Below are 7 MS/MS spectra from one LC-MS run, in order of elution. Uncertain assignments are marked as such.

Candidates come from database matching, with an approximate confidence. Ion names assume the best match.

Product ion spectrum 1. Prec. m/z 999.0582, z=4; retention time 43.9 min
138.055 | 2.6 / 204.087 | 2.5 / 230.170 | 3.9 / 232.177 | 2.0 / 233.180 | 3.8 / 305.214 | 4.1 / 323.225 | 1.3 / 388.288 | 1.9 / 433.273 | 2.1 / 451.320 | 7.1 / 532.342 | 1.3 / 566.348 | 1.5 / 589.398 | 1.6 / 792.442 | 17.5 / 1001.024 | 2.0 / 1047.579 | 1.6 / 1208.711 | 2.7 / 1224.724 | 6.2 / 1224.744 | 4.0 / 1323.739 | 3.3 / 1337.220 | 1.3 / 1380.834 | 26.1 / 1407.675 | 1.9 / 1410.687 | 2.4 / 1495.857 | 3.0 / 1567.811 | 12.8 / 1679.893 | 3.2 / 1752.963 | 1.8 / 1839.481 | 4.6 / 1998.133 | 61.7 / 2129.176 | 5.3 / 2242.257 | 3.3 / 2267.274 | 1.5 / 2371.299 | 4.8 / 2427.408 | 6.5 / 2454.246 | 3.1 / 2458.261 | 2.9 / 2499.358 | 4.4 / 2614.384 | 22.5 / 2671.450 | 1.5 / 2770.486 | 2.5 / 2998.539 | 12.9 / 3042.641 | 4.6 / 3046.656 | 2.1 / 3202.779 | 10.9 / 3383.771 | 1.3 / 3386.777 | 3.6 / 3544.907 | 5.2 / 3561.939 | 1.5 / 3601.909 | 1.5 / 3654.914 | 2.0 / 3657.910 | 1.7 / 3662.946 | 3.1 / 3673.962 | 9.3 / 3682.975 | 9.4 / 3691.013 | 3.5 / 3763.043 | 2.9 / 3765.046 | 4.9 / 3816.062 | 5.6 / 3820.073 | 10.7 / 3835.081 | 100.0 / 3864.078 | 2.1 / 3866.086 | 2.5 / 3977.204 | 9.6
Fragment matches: y_1 +K(tmtpro) 451.320; y_2 +D 566.348; y_4 +PE 792.442; y_5 +K(tmtpro) 1224.744; y_7 +GV 1380.834; y_8 +D 1495.857; y_10 +EQ 1752.963; b_1 +(tmtpro)-Q 433.273; b_2 +V 532.342; b_5 +EK(tmtpro)N(deam) 1208.711; b_6 +D 1323.739; b_8 +ED 1567.811; tag ion 305.214
Leading candidate: (tmtpro)-QVEK(tmtpro)N(deam)DEDQK(tmtpro)IEQDGVK(tmtpro)PEDK(tmtpro)
Probability correct: 0.99
Bonds covered: 12 of 20
Species: Rattus norvegicus
Precursor neutral mass: 3992.204 Da
Order taken from the database: E3-N5, E7-D8, Q9-I11, E12-Q13, G15-V16, P18-E19

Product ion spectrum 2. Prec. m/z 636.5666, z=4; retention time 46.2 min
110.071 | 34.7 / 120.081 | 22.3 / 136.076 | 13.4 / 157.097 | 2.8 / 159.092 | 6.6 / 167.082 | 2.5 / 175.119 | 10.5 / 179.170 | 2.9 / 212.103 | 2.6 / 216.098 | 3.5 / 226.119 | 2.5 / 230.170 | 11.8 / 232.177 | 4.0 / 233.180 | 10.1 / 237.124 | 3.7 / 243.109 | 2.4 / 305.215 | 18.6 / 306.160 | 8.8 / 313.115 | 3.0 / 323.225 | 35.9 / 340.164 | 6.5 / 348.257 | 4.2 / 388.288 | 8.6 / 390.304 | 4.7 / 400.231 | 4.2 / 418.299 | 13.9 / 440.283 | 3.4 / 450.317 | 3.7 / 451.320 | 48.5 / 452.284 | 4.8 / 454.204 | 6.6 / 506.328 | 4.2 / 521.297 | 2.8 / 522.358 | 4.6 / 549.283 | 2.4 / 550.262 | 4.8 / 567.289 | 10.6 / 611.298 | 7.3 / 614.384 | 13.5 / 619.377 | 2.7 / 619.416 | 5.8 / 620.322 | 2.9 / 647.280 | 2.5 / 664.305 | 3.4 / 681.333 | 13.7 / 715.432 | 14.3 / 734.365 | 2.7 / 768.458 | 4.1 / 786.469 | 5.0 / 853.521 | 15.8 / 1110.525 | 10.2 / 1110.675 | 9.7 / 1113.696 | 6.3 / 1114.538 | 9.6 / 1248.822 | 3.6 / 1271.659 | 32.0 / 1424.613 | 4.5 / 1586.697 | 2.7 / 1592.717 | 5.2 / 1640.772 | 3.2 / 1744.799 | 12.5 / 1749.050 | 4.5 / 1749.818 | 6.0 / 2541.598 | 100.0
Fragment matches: y_1 +K(tmtpro) 451.320; y_2 +Y 614.384; y_3 +T 715.432; y_4 +A 786.469; b_2 +NP 212.103; b_3 +Q 340.164; b_4 +N 454.204; b_5 +I 567.289; b_6 +N 681.333; y_4-H2O 768.458; b_5-H2O 549.283; b_5-NH3 550.262; b_6-NH3 664.305; b_15-H2O 1592.717; Imm-F 120.081; Imm-Y 136.076; tag ion 305.215
Leading candidate: NPQNINPSSSQNSQNFATYK(tmtpro)
Probability correct: 0.90
Bonds covered: 9 of 19
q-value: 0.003
Species: Rattus norvegicus
Precursor neutral mass: 2542.237 Da
Order taken from the database: N1-P2, P7-F16

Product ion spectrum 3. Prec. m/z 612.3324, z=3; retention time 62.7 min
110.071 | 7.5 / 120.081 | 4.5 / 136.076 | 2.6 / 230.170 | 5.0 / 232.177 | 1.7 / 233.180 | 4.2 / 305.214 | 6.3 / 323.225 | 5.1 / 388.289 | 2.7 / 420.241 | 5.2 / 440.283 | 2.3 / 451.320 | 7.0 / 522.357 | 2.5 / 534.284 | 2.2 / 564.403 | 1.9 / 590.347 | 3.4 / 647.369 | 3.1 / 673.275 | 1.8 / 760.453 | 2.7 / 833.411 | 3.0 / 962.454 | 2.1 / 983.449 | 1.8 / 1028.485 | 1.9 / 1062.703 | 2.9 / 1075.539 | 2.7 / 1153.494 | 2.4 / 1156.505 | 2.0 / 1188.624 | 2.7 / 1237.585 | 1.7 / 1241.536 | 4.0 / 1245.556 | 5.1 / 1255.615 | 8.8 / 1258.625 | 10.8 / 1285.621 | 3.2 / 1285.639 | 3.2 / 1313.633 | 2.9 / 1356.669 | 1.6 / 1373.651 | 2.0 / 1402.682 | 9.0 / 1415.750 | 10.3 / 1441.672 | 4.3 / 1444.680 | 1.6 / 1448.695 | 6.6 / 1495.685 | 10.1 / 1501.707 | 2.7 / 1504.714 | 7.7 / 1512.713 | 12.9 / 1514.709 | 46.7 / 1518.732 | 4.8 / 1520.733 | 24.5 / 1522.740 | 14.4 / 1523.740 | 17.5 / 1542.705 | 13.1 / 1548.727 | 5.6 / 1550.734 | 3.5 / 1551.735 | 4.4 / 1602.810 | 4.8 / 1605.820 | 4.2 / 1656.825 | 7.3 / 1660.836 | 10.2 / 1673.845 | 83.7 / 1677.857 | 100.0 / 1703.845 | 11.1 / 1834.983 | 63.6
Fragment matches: y_1 +K(tmtpro) 451.320; y_2 +A 522.357; y_5 +E(na)C(cam)E 962.454; y_6 +I 1075.539; y_7 +L 1188.624; y_9 +NI 1415.750; b_1 +(tmtpro)-D 420.241; b_2 +N 534.284; b_3 +I 647.369; b_4 +L 760.453; b_8 1313.633; a_8 1285.639; precursor 1834.983; tag ion 305.214
Leading candidate: (tmtpro)-DNILIEC(cam)EAK(tmtpro) with a sodium ion in place of a proton (+21.982 Da) (unlocalised)
Probability correct: 0.40
Precursor neutral mass: 1833.975 Da

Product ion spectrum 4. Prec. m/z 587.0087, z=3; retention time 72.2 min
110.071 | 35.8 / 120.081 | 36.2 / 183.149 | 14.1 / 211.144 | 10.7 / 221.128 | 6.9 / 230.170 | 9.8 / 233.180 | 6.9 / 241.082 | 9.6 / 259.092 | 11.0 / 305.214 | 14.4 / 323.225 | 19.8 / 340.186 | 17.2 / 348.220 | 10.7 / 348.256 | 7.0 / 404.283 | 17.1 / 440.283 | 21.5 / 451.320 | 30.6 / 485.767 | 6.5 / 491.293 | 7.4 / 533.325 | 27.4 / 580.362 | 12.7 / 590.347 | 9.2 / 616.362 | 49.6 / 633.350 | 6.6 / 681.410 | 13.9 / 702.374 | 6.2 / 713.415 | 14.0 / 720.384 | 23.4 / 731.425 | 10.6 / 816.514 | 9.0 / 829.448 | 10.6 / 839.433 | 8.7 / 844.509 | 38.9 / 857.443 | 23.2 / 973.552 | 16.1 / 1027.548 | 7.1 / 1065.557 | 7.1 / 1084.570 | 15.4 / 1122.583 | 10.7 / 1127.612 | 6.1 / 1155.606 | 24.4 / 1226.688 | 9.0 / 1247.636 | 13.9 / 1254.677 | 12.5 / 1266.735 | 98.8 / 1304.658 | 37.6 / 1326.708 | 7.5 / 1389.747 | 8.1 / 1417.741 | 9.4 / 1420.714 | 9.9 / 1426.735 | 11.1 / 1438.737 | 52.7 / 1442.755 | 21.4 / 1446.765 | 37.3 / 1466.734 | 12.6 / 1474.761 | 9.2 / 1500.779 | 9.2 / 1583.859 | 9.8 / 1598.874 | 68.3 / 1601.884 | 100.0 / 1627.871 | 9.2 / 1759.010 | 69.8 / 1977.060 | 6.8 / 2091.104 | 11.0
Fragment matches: y_1 +K(tmtpro) 451.320; y_8 1226.688; b_1 +(tmtpro)-V 404.283; b_2 +E 533.325; b_4 +TP 731.425; b_5 +L 844.509; b_6 +E 973.552; b_3-H2O 616.362; b_4-H2O 713.415; a_5 816.514; precursor 1759.010; tag ion 305.214
Leading candidate: (tmtpro)-VETPLEEAIK(tmtpro), carrying a sodium ion in place of a proton (+21.982 Da) at an undetermined site
Probability correct: 0.90
Species: Rattus norvegicus
Precursor neutral mass: 1758.004 Da

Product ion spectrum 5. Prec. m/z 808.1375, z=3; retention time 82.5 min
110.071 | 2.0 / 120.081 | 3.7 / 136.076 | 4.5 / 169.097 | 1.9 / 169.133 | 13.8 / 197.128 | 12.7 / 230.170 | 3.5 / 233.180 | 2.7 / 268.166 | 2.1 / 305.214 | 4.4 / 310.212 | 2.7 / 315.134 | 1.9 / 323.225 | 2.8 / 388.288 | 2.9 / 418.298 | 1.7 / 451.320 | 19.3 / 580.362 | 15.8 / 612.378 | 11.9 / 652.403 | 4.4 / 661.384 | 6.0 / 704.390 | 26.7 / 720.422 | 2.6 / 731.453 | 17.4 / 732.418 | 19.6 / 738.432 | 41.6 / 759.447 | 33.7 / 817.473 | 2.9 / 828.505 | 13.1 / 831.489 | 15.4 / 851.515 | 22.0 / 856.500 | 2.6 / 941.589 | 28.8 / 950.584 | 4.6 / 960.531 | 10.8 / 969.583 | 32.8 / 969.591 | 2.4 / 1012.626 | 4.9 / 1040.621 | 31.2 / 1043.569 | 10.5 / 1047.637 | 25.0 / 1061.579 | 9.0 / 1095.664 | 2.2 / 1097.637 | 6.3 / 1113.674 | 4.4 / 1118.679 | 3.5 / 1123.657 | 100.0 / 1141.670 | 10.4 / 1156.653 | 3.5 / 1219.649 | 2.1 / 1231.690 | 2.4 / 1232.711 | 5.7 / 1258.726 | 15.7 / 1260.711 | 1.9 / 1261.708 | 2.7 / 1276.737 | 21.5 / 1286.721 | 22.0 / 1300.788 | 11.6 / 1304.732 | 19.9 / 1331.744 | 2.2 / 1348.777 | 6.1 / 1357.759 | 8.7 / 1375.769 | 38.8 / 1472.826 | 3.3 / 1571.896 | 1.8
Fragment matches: y_1 +K(tmtpro) 451.320; y_2 +E 580.362; y_4 +SA 738.432; y_5 +I 851.515; y_6 +V 950.584; y_7 +P 1047.637; y_8 +A 1118.679; b_1 +(tmtpro)-I 418.298; b_2 +H(cam) 612.378; b_3 +F 759.447; b_4 +P 856.500; b_5 +L 969.583; b_6 +A 1040.621; b_7 +T 1141.670; b_8 +Y 1304.732; b_9 +A 1375.769; b_10 +P 1472.826; b_11 +V 1571.896; y_4-H2O 720.422; b_7-H2O 1123.657; b_8-H2O 1286.721; b_9-H2O 1357.759; a_3 731.453; a_4 828.505; a_5 941.589; a_6 1012.626; a_7 1113.674; a_8 1276.737; int. AP 169.097; int. PV-CO 169.133; int. PV 197.128; int. APV 268.166; int. PVI 310.212; Imm-H 110.071; Imm-F 120.081; Imm-Y 136.076; tag ion 305.214
Leading candidate: (tmtpro)-IH(cam)FPLATYAPVISAEK(tmtpro)
Probability correct: 0.90
Bonds covered: 14 of 15
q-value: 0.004
Precursor neutral mass: 2421.391 Da
Order taken from the database: S13-A14

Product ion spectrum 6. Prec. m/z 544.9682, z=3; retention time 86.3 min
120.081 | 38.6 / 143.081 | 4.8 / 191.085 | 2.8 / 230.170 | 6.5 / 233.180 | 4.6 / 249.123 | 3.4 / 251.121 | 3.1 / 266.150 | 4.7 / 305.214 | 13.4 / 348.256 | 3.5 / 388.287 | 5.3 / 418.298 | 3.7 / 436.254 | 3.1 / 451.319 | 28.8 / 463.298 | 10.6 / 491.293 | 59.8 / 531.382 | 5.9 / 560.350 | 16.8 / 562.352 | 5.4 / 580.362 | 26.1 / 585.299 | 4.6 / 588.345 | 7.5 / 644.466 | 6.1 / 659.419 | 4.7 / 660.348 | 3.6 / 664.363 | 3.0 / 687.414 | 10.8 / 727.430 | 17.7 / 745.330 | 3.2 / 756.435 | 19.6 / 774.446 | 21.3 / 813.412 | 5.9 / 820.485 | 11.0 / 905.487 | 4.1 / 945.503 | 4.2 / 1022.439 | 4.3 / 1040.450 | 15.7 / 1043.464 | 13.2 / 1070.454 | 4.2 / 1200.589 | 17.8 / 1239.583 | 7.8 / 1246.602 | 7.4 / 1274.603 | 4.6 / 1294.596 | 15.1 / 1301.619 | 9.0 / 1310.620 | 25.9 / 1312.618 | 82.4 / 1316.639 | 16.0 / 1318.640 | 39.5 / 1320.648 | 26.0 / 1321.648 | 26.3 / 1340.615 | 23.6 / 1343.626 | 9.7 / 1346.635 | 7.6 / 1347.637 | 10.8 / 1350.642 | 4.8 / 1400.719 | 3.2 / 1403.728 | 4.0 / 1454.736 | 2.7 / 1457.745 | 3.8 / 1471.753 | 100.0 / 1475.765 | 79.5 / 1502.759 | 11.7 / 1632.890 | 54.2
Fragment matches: nothing assigned
Leading candidate: unidentified
Precursor neutral mass: 1631.883 Da

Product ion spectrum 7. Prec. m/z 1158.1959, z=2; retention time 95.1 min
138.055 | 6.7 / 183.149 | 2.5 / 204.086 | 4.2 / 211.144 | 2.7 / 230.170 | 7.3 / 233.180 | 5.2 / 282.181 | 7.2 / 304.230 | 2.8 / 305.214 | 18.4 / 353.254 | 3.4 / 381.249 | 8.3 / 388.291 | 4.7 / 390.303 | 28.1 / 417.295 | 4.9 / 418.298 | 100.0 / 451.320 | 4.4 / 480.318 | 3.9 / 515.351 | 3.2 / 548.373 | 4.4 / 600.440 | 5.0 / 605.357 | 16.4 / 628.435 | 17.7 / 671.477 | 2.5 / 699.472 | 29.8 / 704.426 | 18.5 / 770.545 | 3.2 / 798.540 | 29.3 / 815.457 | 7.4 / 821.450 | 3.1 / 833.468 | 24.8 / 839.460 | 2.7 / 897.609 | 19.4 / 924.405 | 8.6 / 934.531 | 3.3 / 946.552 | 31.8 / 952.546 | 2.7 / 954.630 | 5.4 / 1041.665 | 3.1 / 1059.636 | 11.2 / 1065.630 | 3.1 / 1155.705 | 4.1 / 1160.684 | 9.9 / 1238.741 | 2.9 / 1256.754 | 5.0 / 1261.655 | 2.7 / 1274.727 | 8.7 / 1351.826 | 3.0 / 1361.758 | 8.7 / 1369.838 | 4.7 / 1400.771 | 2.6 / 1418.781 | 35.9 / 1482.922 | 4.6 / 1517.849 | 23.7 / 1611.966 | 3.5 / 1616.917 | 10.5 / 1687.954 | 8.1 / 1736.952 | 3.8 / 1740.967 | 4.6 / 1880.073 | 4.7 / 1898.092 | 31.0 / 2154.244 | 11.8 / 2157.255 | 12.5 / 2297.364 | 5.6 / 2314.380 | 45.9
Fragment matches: y_1 +K(tmtpro) 451.320; y_3 +N(-nh3)G 605.357; y_4 +V 704.426; y_5 +E 833.468; y_6 +I 946.552; y_7 +I 1059.636; y_8 +T 1160.684; y_9 +N 1274.727; y_10 +S 1361.758; y_11 +G 1418.781; y_12 +V 1517.849; y_13 +V 1616.917; y_14 +A 1687.954; y_16 +PL 1898.092; b_1 +(tmtpro)-L 418.298; b_2 +P 515.351; b_3 +L 628.435; b_4 +A 699.472; b_5 +V 798.540; b_6 +V 897.609; b_7 +G 954.630; b_8 +S 1041.665; b_9 +N 1155.705; b_10 +T 1256.754; b_11 +I 1369.838; b_12 +I 1482.922; b_13 +E 1611.966; y_5-H2O 815.457; y_11-H2O 1400.771; y_16-H2O 1880.073; b_10-H2O 1238.741; b_11-H2O 1351.826; a_1 390.303; a_3 600.440; a_4 671.477; a_5 770.545; int. PL-CO 183.149; int. PL 211.144; int. PLA 282.181; int. PLAV 381.249; int. PLAVV 480.318; tag ion 305.214
Leading candidate: (tmtpro)-LPLAVVGSNTIIEVN(-nh3)GK(tmtpro)
Probability correct: 0.75
Precursor neutral mass: 2314.377 Da

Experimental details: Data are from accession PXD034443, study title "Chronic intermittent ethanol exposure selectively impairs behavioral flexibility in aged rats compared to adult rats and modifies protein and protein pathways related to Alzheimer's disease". Taxon: Rattus norvegicus. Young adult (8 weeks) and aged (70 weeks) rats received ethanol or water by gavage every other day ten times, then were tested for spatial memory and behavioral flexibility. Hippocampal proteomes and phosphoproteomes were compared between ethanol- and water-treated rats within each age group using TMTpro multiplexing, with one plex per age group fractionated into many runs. The sample: material: hippocampus; time: aged (70 weeks old at start); tmt mix: ethanol gavage and water gavage rats; fraction: 19. Peptides were produced with trypsin as the protease. Recorded on Q Exactive HF.